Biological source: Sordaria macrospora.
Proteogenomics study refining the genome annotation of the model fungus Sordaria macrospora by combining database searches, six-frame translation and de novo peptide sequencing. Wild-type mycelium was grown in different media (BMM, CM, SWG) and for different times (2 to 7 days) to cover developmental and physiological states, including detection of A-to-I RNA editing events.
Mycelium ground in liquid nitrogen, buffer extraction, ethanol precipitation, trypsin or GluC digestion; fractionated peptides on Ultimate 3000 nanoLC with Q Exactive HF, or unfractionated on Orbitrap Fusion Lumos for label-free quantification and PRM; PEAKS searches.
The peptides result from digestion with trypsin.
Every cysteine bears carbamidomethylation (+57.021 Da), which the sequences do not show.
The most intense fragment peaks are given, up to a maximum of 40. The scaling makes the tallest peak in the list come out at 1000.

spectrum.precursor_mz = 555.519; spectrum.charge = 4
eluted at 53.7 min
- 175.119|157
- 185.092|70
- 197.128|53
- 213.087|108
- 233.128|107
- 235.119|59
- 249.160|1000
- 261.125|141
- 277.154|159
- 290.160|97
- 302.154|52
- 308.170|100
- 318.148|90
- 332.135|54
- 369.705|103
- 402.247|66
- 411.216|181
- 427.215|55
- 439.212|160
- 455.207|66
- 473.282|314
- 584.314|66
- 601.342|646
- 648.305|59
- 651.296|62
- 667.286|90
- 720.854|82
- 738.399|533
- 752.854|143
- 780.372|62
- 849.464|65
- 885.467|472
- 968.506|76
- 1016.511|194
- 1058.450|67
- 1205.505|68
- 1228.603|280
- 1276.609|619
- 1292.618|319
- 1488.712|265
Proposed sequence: YLM[Oxidation]GLHPDPYMFHQANLR, tentative, 55%; or YLMGLHPDPYM[Oxidation]FHQANLR, tentative, 45%
From protein: Extracellular serine-rich protein (SMACR_08770, A0A8S8ZLK9)
Fragment assignments (best match): 175.119: y1; 185.092: int. PD-CO; 213.087: int. PD; 235.119: int. HP; 249.160: a2; 261.125: int. LM[Oxidation]; 277.154: b2; 308.170: int. GLH; 318.148: int. LM[Oxidation]G; 369.705: y6++; 402.247: y3; 455.207: int. M[Oxidation]GLH; 473.282: y4; 584.314: y5-NH3; 601.342: y5; 648.305: y16+++; 738.399: y6; 885.467: y7; 1016.511: y8; 1276.609: y10; 1488.712: y12